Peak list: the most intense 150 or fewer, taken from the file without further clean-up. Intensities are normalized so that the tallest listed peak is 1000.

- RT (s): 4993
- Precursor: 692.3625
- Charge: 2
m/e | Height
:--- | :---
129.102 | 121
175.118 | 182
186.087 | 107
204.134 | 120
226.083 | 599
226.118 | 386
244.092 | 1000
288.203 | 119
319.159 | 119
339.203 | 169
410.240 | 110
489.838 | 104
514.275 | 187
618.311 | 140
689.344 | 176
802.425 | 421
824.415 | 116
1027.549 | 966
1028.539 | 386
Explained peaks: y1-18 (129.10), y2 (204.13), b2-18 (226.08), int. PQ (226.12), b2 (244.09), y3 (319.16), int. IPQ (339.20), int. PQIA (410.24), y10^2 (514.28), y6 (618.31), y7 (689.34), y8 (802.43), y10 (1027.55)
Rank 1: ENIPQIAAEVDGK [high, 99%]
PTMs: none; Elemental formula: C59H98N16O22; Bonds covered: 7 of 12; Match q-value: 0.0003; Source protein: Chromatin-remodelling complex ATPase ISWI2 (CHLRE_12g508150v5, Q4JLR9); Protein positions: 867-879; Taxon: Chlamydomonas reinhardtii; Order not fixed by the main ion series: E1-N2, P4-Q5, A8-V10, G12-K13

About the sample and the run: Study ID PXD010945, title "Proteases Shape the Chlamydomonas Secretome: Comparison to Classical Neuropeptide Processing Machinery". Sample source (organism): Chlamydomonas reinhardtii. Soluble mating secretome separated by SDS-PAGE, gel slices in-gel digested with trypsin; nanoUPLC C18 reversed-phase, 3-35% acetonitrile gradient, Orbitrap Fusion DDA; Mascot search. The sample: material: soluble secretome of mating gametes; extract: SDS-PAGE gel slice, tryptic digest. The proteins had been digested by trypsin. Instrument used: Orbitrap Fusion.